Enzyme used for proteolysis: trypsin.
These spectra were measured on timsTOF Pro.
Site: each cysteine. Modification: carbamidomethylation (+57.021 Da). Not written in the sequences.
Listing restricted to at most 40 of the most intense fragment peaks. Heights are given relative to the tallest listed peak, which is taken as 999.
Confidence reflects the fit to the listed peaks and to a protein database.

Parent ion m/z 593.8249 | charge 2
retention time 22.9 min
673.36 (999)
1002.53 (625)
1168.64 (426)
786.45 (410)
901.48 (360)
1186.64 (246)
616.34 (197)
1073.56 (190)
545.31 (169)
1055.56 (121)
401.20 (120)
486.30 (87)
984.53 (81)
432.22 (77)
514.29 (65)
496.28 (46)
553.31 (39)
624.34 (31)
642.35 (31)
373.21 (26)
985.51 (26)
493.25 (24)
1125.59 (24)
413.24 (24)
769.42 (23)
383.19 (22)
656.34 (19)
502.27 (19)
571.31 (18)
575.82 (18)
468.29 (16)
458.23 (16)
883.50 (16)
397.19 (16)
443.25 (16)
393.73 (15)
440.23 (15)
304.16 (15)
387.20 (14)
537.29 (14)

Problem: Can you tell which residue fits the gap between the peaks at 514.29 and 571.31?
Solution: The residue matching the gap of 57.02 is glycine (G), residue mass 57.02.

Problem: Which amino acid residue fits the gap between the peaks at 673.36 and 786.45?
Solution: Observed 113.09, residue mass 113.08, matched to leucine or isoleucine (L/I).

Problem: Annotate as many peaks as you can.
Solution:
304.16	y2
373.21	a4
383.19	b4-H2O
393.73	y7²⁺
401.20	b4
432.22	y3
493.25	y9-NH3²⁺
496.28	b5-H2O
514.29	b5
537.29	y10²⁺
545.31	y4
553.31	b6-H2O
571.31	b6
616.34	y5
624.34	b7-H2O
642.35	b7
656.34	y6-NH3
673.36	y6
769.42	y7-NH3
786.45	y7
883.50	b9
901.48	y8
984.53	y9-H2O
1002.53	y9
1055.56	y10-H2O
1073.56	y10
1186.64	prec

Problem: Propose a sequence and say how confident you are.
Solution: LATDLGALQER (prob. 0.99)

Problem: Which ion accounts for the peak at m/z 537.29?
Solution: For m/z 537.29, the assignment is y10²⁺: the last 10 residues (ATDLGALQER), charge 2+.

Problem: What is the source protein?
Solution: ATP synthase subunit beta (AM587_10013144, W2GK80), residues 307 to 317; it is shared, with other genes numbering 1.

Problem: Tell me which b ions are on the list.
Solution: b4, b5, b6, b7 and b9.